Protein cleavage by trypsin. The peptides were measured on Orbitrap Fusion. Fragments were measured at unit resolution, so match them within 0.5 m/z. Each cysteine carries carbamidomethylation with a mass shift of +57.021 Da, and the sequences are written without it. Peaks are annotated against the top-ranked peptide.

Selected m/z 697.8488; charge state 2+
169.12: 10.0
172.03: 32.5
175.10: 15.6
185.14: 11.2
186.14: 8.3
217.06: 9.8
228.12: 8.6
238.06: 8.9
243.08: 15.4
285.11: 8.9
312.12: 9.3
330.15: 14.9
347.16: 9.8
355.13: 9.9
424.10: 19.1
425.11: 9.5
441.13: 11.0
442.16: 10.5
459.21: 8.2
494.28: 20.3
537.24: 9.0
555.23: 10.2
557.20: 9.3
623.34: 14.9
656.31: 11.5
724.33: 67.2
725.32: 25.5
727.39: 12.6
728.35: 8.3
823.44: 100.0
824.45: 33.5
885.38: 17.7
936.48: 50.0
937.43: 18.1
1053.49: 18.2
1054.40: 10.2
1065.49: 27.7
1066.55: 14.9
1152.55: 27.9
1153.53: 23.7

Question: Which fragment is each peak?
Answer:
175.10 → y1 +R
347.16 → y3 +AT
494.28 → y4 +F
623.34 → y5 +E
724.33 → y6 +T
823.44 → y7 +V
936.48 → y8 +I
1065.49 → y9 +E
1152.55 → y10 +S
172.03 → b2 +GN
243.08 → b3 +A
330.15 → b4 +S
459.21 → b5 +E
312.12 → b4-H2O
441.13 → b5-H2O
555.23 → b6-NH3
725.32 → y6 13C
824.45 → y7 13C
937.43 → y8 13C
1066.55 → y9 13C
1153.53 → y10 13C

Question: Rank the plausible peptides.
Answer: GNASEIVTEFATR
Conf.: almost certain

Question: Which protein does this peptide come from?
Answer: Acetolactate synthase, large subunit (Tery_1928, Q113Z1), residues 210 to 222.

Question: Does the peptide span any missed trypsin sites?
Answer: No, none.

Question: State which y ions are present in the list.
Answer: y1, y3, y4, y5, y6, y7, y8, y9 and y10.

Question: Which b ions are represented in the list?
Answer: b2, b3, b4 and b5.